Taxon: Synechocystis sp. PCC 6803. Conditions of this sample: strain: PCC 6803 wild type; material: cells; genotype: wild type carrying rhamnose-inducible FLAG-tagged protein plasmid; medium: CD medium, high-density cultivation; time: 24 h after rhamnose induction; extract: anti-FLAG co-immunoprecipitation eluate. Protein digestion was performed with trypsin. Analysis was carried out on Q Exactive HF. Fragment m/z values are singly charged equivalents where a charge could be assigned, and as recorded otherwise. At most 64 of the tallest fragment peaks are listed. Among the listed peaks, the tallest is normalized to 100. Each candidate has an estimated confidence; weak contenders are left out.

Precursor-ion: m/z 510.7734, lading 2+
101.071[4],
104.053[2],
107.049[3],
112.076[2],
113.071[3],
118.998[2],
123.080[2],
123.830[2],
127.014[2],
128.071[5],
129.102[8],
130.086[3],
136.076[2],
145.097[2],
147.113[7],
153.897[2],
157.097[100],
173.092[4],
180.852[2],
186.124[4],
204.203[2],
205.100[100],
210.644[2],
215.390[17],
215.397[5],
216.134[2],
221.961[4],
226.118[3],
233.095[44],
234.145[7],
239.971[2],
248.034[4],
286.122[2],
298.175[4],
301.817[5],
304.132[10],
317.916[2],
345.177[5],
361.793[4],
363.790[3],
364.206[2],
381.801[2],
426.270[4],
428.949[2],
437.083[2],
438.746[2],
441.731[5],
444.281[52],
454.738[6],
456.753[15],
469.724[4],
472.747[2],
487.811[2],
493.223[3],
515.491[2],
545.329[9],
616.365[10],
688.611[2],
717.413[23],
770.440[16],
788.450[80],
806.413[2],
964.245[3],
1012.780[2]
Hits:
1. TMATATPLSK	99%
Elemental formula: C43H77N11O15S; Calculated mass: 1019.5321 Da; Precursor mass error: +0.1 ppm; Bond coverage: 7 of 9; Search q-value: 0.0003; Protein: phosphoglycerate mutase (2,3-diphosphoglycerate-dependent) (sll0395, Q55734); Residues whose order the peaks leave open: T1-M2, P7-L8
Annotation:
- 147.113: y1
- 234.145: y2
- 444.281: y4
- 545.329: y5
- 616.365: y6
- 717.413: y7
- 788.450: y8
- 233.095: b2
- 304.132: b3
- 129.102: y1-H2O
- 130.086: y1-NH3
- 216.134: y2-H2O
- 426.270: y4-H2O
- 770.440: y8-H2O
- 286.122: b3-H2O
- 205.100: a2
- 145.097: internal-AT-CO
- 173.092: internal-AT
- 298.175: internal-PLS
- 345.177: internal-ATAT
- 104.053: immonium M